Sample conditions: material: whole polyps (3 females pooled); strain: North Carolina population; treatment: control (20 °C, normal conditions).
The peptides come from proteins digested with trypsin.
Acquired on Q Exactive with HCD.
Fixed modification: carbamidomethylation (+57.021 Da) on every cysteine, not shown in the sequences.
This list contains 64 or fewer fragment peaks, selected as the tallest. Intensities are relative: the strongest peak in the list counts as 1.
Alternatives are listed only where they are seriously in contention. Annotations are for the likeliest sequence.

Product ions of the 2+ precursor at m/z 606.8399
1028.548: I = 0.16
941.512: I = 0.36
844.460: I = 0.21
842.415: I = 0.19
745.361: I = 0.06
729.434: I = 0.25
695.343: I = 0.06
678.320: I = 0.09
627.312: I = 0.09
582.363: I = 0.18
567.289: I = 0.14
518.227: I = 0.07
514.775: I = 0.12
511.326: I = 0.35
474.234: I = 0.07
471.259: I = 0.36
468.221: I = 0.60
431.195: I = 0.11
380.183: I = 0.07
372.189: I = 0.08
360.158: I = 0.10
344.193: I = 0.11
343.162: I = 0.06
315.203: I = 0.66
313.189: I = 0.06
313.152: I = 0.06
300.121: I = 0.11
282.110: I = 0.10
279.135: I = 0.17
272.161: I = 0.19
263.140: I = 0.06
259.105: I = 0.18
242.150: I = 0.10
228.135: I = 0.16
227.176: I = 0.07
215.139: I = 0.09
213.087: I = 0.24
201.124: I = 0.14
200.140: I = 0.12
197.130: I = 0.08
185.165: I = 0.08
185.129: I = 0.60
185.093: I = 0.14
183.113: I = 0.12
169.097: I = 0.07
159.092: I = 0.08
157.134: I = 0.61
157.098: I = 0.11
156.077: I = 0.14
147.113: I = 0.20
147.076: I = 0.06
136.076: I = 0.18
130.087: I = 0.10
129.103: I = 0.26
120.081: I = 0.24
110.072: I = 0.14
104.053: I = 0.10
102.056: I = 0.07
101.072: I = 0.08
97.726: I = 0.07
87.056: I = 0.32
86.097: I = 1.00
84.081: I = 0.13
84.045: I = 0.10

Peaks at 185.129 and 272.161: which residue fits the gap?
The distance between the peaks is 87.032, which fits the residue mass of serine (S), 87.032.

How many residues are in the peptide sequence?
12 residues long.

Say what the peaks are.
immonium K-NH3: 84.081
immonium L/I: 86.097
immonium F: 120.081
y1-H2O+: 129.103
y1-NH3+: 130.087
y1+: 147.113
int SP-CO: 157.098
a2+: 157.134
int AP: 169.097
int SP: 185.093
b2+: 185.129
int PV: 197.130
y2-H2O+: 200.140
y2-NH3+: 201.124
int PD: 213.087
b3+: 272.161
int SPD-H2O: 282.110
int SPD: 300.121
y3+: 315.203
int PDF: 360.158
int PDFA: 431.195
y9++: 471.259
y5+: 511.326
y10++: 514.775
y6+: 582.363
int PDFAPV: 627.312
y7+: 729.434
y8+: 844.460
y9+: 941.512
y10+: 1028.548

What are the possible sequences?
ALSPDFAPVPAK 0.99